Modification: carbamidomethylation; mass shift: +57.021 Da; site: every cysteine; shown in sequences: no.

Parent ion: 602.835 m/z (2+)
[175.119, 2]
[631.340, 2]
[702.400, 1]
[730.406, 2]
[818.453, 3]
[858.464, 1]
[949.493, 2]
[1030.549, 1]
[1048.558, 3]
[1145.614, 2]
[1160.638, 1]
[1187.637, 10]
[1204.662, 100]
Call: RVMPFVQATR (confidence 0.90)
PTMs: none; Calculated monoisotopic mass: 1203.6546 Da; Intensity explained: 89%; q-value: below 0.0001; Precursor neutral mass: 1203.655 Da
Marked peaks:
m/z 175.12: y1
m/z 818.45: y7
m/z 949.49: y8
m/z 1048.56: y9
m/z 631.34: b5
m/z 730.41: b6
m/z 858.46: b7
m/z 1030.55: b9
m/z 1204.66: precursor

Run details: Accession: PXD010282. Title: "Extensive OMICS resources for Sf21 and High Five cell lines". The study covers Spodoptera frugiperda and Trichoplusia ni. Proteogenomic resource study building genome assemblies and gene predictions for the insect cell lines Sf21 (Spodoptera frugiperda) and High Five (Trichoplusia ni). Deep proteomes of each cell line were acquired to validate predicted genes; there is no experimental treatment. Conditions of this sample: strain: High Five; material: cells; extract: tryptic peptides, high pH reversed-phase prefractionated; method: MaxQuant Andromeda peak list, HCD FTMS. Digestion of the proteins employed trypsin. The software merged each recognised isotope cluster into one peak at charge 1.